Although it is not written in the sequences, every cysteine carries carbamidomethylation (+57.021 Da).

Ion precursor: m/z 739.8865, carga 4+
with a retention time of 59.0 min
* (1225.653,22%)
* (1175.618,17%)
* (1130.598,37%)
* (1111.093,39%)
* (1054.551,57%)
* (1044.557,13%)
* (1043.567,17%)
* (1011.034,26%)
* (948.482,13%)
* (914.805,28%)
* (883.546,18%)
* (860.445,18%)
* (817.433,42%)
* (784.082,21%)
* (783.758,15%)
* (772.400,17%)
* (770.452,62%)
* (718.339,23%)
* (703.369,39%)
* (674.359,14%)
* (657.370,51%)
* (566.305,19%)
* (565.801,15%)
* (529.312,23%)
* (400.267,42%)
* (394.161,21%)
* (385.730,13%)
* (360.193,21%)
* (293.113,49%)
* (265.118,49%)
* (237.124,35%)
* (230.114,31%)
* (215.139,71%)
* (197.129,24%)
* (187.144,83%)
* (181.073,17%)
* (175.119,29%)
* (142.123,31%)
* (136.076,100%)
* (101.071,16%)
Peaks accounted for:
y1	175.119
y3	400.267
y4	529.312
y5	657.370
y6	770.452
y6(2+)	385.730
y8	1043.567
y9	1130.598
y9(2+)	565.801
y17(2+)	1011.034
y17(3+)	674.359
y18(2+)	1054.551
y18(3+)	703.369
y19(2+)	1111.093
y21(2+)	1225.653
y21(3+)	817.433
y22(3+)	860.445
y23(3+)	914.805
y24(3+)	948.482
b2	215.139
b2-H2O	197.129
b3-H2O	360.193
b6-H2O	718.339
a2	187.144
int TQ	230.114
int TY-CO	237.124
int TY	265.118
int YE	293.113
int TYE	394.161
imm Q	101.071
imm Y	136.076
y9(2+) 13C	566.305
Proposed sequence: ITYETQISPRPQPESVSCILQEPKR
Assignment confidence: confident, 99%
Runners-up: none
Elemental formula: C128H210N36O42S
Cleavages seen: 14 of 24
Taxon: Homo sapiens

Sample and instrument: Sample: Homo sapiens. Experimental condition: extract: whole proteome; method: triplex SILAC (light/medium/heavy), basic reversed-phase fractionation, Q Exactive; silac mix: light DMSO, medium lenalidomide 1 uM, heavy lenalidomide 10 uM; fraction: 10. Protein cleavage by trypsin. Which fragmentation method? HCD.